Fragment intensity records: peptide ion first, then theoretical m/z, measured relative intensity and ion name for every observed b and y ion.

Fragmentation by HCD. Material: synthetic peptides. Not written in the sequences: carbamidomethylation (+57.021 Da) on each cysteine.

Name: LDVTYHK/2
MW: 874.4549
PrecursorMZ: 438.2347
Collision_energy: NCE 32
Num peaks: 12
147.113 155 y1
229.118 640 b2
274.645 8 y4^2
284.172 831 y2
324.179 94 y5^2
328.187 27 b3
381.693 57 y6^2
429.234 89 b4
447.235 314 y3
548.283 631 y4
647.351 731 y5
762.378 999 y6

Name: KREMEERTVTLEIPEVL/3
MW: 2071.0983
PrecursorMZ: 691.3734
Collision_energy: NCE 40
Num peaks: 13
132.102 136 y1
231.170 87 y2
285.203 26 b2
457.266 58 y4
480.240 24 b7^2
630.822 34 b10^2
674.329 58 b5
687.364 103 b11^2
751.885 999 b12^2
803.372 30 b6
808.427 146 b13^2
856.954 45 b14^2
921.475 239 b15^2

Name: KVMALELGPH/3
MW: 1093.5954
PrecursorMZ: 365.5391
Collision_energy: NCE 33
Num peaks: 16
104.055 18 imm. M
155.579 13 y3^2
156.077 999 y1
180.109 2 b3^2
212.121 51 y4^2
228.171 38 b2
253.130 511 y2
310.151 772 y3
359.211 74 b3
423.235 341 y4
430.248 357 b4
543.332 131 b5
552.278 76 y5
665.362 4 y6
672.375 36 b6
736.399 2 y7

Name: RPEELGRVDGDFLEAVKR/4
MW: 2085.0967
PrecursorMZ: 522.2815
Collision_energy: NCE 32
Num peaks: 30
175.119 131 y1
201.645 33 y3^2
237.163 113 y4^2
254.161 12 b2
301.685 58 y5^2
303.214 83 y2
358.227 43 y6^2
402.282 125 y3
419.730 16 b7^2
431.761 25 y7^2
469.264 24 b8^2
473.319 357 y4
512.246 49 b4
517.785 76 y9^2
525.626 14 y14^3
526.778 74 b9^2
555.289 19 b10^2
562.281 12 b15^3
602.362 493 y5
612.802 999 b11^2
624.833 18 y11^2
644.006 15 y17^3
682.352 34 b6
686.336 999 b12^2
702.883 13 y12^2
715.446 35 y6
742.878 314 b13^2
807.400 189 b14^2
842.918 42 b15^2
892.452 17 b16^2

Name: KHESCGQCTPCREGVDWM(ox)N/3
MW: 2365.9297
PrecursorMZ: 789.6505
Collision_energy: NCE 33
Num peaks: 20
133.061 707 y1
266.161 247 b2
280.096 653 y2
395.204 156 b3
414.177 113 b7^2
466.175 101 y3
494.192 106 b8^2
544.716 77 b9^2
640.263 62 y10^2
642.266 46 b5
751.308 57 b12^2
815.830 119 b13^2
827.346 162 b7
844.340 143 b14^2
893.875 162 b15^2
951.388 999 b16^2
1022.436 138 y8
1044.428 308 b17^2
1088.425 94 b9
1279.519 66 y10

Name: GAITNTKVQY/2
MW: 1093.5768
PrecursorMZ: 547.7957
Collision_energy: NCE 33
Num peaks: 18
129.066 190 b2
182.081 571 y1
242.150 380 b3
310.140 168 y2
343.198 293 b4
343.695 35 b7^2
393.229 37 b8^2
409.208 60 y3
427.224 236 y7^2
537.303 249 y4
558.288 68 b6
638.351 376 y5
686.383 117 b7
752.394 516 y6
785.452 351 b8
853.441 999 y7
913.510 124 b9
966.525 73 y8

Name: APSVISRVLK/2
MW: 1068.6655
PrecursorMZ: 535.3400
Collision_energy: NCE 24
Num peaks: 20
147.113 267 y1
169.097 221 b2
256.129 117 b3
260.197 149 y2
355.198 121 b4
359.265 25 y3
405.745 73 b8^2
407.779 24 y7^2
451.295 344 y8^2
462.287 155 b9^2
468.282 111 b5
499.821 999 y9^2
515.366 40 y4
602.398 304 y5
711.415 43 b7
715.482 492 y6
810.483 173 b8
814.551 133 y7
901.583 563 y8
923.567 383 b9